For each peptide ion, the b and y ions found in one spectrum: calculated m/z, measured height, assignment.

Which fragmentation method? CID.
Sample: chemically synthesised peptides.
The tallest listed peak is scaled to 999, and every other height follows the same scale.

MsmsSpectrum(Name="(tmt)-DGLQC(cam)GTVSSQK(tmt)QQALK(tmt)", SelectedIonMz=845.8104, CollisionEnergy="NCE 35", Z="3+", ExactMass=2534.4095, peak_list=[(345.197, 302, "b1"), (376.276, 245, "y1"), (402.219, 94, "b2"), (489.360, 132, "y2"), (515.303, 151, "b3"), (560.397, 189, "y3"), (587.390, 132, "y6^2"), (643.361, 207, "b4"), (651.419, 75, "y7^2"), (688.456, 189, "y4"), (694.935, 207, "y8^2"), (738.451, 283, "y9^2"), (787.985, 151, "y10^2"), (803.392, 264, "b5"), (816.514, 207, "y5"), (838.509, 38, "y11^2"), (860.413, 226, "b6"), (867.020, 245, "y12^2"), (924.488, 320, "b13^2"), (947.035, 358, "y13^2"), (961.461, 113, "b7"), (988.517, 396, "b14^2"), (1011.064, 189, "y14^2"), (1024.036, 452, "b15^2"), (1060.529, 132, "b8"), (1067.606, 75, "y15^2"), (1080.578, 471, "b16^2"), (1096.117, 999, "y16^2"), (1147.562, 75, "b9"), (1173.772, 94, "y6"), (1234.594, 19, "b10"), (1301.831, 38, "y7"), (1362.652, 75, "b11"), (1388.863, 38, "y8"), (1475.895, 57, "y9")])

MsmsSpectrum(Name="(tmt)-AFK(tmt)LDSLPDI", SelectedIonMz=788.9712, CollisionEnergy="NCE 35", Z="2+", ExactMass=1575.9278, peak_list=[(301.207, 30, "b1"), (344.182, 80, "y3"), (448.276, 10, "b2"), (457.266, 40, "y4"), (517.326, 999, "b5^2"), (544.298, 80, "y5"), (560.842, 300, "b6^2"), (617.384, 480, "b7^2"), (638.871, 20, "y9^2"), (659.325, 10, "y6"), (665.910, 110, "b8^2"), (723.424, 789, "b9^2"), (772.409, 10, "y7"), (805.534, 20, "b3"), (918.618, 20, "b4"), (1033.645, 60, "b5"), (1120.677, 50, "b6"), (1233.761, 170, "b7"), (1276.735, 20, "y9")])

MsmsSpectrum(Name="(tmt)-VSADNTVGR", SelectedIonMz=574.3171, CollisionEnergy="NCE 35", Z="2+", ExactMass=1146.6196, peak_list=[(175.119, 50, "y1"), (232.140, 20, "y2"), (329.239, 120, "b1"), (331.209, 30, "y3"), (366.685, 10, "y7^2"), (410.201, 30, "y8^2"), (416.271, 70, "b2"), (432.257, 40, "y4"), (487.308, 70, "b3"), (546.299, 999, "y5"), (602.335, 939, "b4"), (661.326, 40, "y6"), (716.378, 70, "b5"), (732.363, 60, "y7"), (817.425, 130, "b6"), (819.396, 370, "y8"), (916.494, 130, "b7"), (973.515, 110, "b8")])

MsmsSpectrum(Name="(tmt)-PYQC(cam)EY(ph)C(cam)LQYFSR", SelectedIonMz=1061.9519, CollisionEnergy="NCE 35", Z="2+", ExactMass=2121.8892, peak_list=[(327.223, 20, "b1"), (409.219, 190, "y3"), (487.232, 50, "y7^2"), (490.286, 410, "b2"), (572.283, 669, "y4"), (608.746, 30, "y8^2"), (618.345, 899, "b3"), (673.268, 150, "y9^2"), (700.341, 529, "y5"), (753.283, 40, "y10^2"), (778.376, 390, "b4"), (813.425, 330, "y6"), (817.312, 270, "y11^2"), (907.418, 999, "b5"), (973.456, 559, "y7"), (1150.448, 460, "b6"), (1216.486, 509, "y8"), (1310.478, 370, "b7"), (1345.528, 130, "y9"), (1423.562, 440, "b8"), (1505.559, 290, "y10"), (1551.621, 699, "b9"), (1633.617, 120, "y11"), (1714.684, 340, "b10"), (1796.681, 140, "y12"), (1861.753, 250, "b11"), (1948.785, 230, "b12")])

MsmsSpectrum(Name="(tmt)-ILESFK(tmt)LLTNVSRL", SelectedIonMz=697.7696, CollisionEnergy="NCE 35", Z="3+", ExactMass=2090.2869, peak_list=[(343.254, 158, "b1"), (456.338, 105, "b2"), (585.381, 263, "b3"), (588.346, 579, "y5"), (636.914, 105, "y9^2"), (645.415, 473, "b7^2"), (672.413, 105, "b4"), (689.394, 158, "y6"), (701.957, 158, "b8^2"), (710.448, 105, "y10^2"), (752.481, 263, "b9^2"), (753.964, 368, "y11^2"), (802.478, 210, "y7"), (809.503, 579, "b10^2"), (818.485, 473, "y12^2"), (819.481, 105, "b5"), (859.037, 315, "b11^2"), (875.027, 999, "y13^2"), (902.553, 210, "b12^2"), (915.562, 158, "y8")])

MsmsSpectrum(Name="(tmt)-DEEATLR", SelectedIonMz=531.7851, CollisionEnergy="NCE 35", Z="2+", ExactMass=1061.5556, peak_list=[(175.119, 130, "y1"), (230.648, 90, "y4^2"), (288.203, 50, "y2"), (345.197, 939, "b1"), (359.690, 10, "y6^2"), (389.251, 40, "y3"), (460.288, 330, "y4"), (474.240, 200, "b2"), (589.330, 150, "y5"), (603.282, 270, "b3"), (674.319, 140, "b4"), (718.373, 999, "y6"), (775.367, 200, "b5"), (888.451, 200, "b6")])

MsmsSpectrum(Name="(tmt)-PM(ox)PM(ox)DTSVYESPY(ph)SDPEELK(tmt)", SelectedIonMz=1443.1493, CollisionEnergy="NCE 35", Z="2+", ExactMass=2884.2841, peak_list=[(474.258, 20, "b2"), (489.360, 50, "y2"), (618.402, 70, "y3"), (833.373, 110, "b5"), (844.498, 999, "y5"), (934.421, 20, "b6"), (959.525, 30, "y6"), (1021.453, 10, "b7"), (1026.966, 10, "y15^2"), (1046.557, 40, "y7"), (1120.522, 70, "b8"), (1206.524, 10, "y18^2"), (1280.042, 10, "y19^2"), (1283.585, 50, "b9"), (1289.586, 40, "y8"), (1386.639, 190, "y9"), (1412.628, 779, "b10"), (1473.671, 130, "y10"), (1499.660, 50, "b11"), (1602.714, 20, "y11"), (1765.777, 50, "y12"), (1864.845, 10, "y13"), (1951.878, 10, "y14")])

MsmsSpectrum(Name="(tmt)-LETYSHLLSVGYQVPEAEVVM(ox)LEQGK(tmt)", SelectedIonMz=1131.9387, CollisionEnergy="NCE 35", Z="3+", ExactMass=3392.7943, peak_list=[(343.254, 20, "b1"), (376.276, 60, "y1"), (433.297, 50, "y2"), (472.297, 70, "b2"), (480.753, 110, "b6^2"), (537.295, 140, "b7^2"), (561.356, 80, "y3"), (573.345, 40, "b3"), (574.831, 10, "y8^2"), (593.837, 140, "b8^2"), (637.353, 90, "b9^2"), (639.352, 20, "y9^2"), (674.871, 30, "y10^2"), (686.887, 40, "b10^2"), (690.398, 120, "y4"), (715.398, 300, "b11^2"), (736.408, 60, "b4"), (739.392, 20, "y11^2"), (787.919, 210, "y12^2"), (796.930, 110, "b12^2"), (803.482, 120, "y5"), (823.440, 90, "b5"), (837.453, 50, "y13^2"), (860.959, 879, "b13^2"), (901.482, 130, "y14^2"), (910.493, 999, "b14^2"), (950.518, 170, "y6"), (959.020, 40, "b15^2"), (960.499, 100, "b6"), (983.014, 60, "y15^2"), (1011.524, 40, "y16^2"), (1023.541, 80, "b16^2"), (1049.586, 210, "y7"), (1059.059, 90, "b17^2"), (1061.059, 40, "y17^2"), (1073.583, 160, "b7"), (1104.575, 90, "y18^2"), (1148.655, 70, "y8"), (1161.117, 20, "y19^2"), (1173.115, 150, "b19^2"), (1186.667, 220, "b8"), (1217.659, 20, "y20^2"), (1222.649, 160, "b20^2"), (1273.699, 50, "b9"), (1277.697, 90, "y9"), (1286.188, 10, "y21^2"), (1296.167, 40, "b21^2"), (1329.704, 20, "y22^2"), (1348.734, 60, "y10"), (1352.709, 80, "b22^2"), (1372.767, 60, "b10"), (1411.236, 10, "y23^2"), (1417.230, 40, "b23^2"), (1429.789, 40, "b11"), (1461.760, 30, "y24^2"), (1477.777, 40, "y11"), (1481.260, 30, "b24^2"), (1509.770, 50, "b25^2"), (1526.281, 20, "y25^2"), (1574.830, 879, "y12"), (1592.852, 30, "b12"), (1673.898, 80, "y13"), (1720.911, 50, "b13"), (1801.957, 30, "y14"), (1819.979, 160, "b14")])